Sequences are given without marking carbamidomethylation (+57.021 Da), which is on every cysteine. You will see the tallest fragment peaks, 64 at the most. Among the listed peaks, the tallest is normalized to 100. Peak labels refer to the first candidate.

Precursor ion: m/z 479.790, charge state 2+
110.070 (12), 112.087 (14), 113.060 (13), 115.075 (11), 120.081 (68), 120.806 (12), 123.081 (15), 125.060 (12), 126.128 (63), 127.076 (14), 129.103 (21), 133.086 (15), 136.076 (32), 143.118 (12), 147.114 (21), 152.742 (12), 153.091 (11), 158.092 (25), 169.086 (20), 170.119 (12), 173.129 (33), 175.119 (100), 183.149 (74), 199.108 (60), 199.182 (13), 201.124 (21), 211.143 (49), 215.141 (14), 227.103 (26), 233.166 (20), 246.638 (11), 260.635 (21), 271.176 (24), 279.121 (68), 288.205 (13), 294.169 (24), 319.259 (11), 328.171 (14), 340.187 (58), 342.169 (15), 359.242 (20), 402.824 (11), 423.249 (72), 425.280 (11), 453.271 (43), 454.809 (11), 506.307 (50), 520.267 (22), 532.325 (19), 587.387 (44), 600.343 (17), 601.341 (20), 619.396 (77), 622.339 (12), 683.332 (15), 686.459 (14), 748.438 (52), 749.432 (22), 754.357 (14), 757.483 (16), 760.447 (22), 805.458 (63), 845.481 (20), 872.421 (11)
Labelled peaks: [(112.087, "immonium R-NH3"), (120.081, "immonium F"), (158.092, "y1-NH3"), (175.119, "y1"), (183.149, "a2"), (211.143, "b2"), (340.187, "b3"), (423.249, "y7(2+)"), (619.396, "y5"), (748.438, "y6"), (845.481, "y7")]
Interpretation: LPEALLFR [80%]; or LPELALFR [5%]
Measured neutral mass: 957.565 Da

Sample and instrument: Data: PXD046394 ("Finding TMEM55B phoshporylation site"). The sample is from Homo sapiens. Sample conditions: strain: U2OS; material: cells; genotype: TMEM55B wild type-GFP expression (adenovirus); treatment: sodium arsenite; dose: 300 µM; time: 2 h; extract: GFP pull-down, gel band, chymotrypsin digest. Precursors were fragmented using HCD; instrument: Orbitrap Fusion Lumos.